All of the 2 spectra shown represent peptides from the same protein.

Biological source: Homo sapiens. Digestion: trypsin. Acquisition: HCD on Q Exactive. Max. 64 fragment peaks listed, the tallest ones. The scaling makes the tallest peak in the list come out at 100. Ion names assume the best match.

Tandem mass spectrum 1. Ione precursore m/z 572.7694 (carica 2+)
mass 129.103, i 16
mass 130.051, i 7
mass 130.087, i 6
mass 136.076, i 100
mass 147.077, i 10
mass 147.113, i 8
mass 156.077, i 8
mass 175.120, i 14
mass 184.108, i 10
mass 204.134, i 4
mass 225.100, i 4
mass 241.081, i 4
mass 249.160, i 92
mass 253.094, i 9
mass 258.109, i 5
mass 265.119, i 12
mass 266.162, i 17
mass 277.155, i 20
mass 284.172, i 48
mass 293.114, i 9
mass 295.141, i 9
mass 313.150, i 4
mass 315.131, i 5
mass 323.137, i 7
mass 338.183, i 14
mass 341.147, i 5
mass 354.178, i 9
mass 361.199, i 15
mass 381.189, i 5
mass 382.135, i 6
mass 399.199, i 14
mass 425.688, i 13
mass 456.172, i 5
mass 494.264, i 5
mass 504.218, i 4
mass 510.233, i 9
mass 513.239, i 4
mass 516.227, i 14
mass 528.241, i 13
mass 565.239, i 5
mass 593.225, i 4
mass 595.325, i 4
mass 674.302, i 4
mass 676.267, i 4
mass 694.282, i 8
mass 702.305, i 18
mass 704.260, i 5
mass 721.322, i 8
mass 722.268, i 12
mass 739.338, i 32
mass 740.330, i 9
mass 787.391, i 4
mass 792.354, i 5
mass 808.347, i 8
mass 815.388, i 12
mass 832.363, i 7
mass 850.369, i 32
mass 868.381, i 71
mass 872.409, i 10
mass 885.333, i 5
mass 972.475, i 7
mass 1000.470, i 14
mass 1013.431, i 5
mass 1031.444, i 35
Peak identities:
136.076  imm Y
175.120  y1
249.160  a2
265.119  int YE-CO
277.155  b2
293.114  int YE
338.183  y2
425.688  y6-H2O++
516.227  y7++
721.322  y5-H2O
739.338  y5
850.369  y6-H2O
868.381  y6
1013.431  y7-H2O
1031.444  y7
Likeliest peptide: LYER[Deamidated]EDYR
Est. probability: 90%
Runners-up: none

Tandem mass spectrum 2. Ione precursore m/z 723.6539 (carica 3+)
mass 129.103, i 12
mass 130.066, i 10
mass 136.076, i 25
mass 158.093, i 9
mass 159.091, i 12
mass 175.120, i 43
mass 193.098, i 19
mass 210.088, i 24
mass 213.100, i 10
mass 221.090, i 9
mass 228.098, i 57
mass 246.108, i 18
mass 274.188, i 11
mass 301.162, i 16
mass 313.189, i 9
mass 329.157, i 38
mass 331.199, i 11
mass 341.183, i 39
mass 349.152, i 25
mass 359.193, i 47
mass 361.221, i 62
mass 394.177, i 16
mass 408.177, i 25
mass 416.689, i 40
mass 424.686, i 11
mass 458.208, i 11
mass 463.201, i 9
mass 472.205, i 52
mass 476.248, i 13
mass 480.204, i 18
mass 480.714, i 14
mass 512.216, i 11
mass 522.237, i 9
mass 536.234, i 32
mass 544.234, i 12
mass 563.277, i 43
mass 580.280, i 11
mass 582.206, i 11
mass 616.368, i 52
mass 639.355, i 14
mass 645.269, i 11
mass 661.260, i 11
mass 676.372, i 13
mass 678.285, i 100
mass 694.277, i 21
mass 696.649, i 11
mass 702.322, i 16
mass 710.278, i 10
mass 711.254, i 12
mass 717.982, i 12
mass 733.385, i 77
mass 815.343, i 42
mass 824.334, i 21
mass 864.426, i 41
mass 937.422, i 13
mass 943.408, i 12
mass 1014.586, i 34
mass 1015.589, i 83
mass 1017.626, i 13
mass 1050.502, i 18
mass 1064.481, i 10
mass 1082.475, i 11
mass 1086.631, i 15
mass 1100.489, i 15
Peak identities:
136.076  imm Y
158.093  y1-NH3
159.091  imm W
175.120  y1
274.188  y2
301.162  a3
329.157  b3
361.221  y3
408.177  b7++
463.201  b8-H2O++
472.205  b8++
476.248  y4
536.234  b9++
563.277  y5
645.269  b10++
661.260  b6-NH3
678.285  b6
702.322  p-CH4SO+++
710.278  b11-NH3++
717.982  p-NH3+++
733.385  y7
815.343  b7
943.408  b8
Likeliest peptide: RGDYADHQQW[Dioxidation]M[Oxidation]GLSDSVR
Est. probability: 90%
Runners-up: none

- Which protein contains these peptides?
  Gamma-crystallin D (CRYGD, P07320).

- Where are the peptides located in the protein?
  RGDYADHQQWMGLSDSVR (60-77), LYEREDYR (92-99).

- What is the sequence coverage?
  The coverage comes to 26 of 174 residues, or 15%.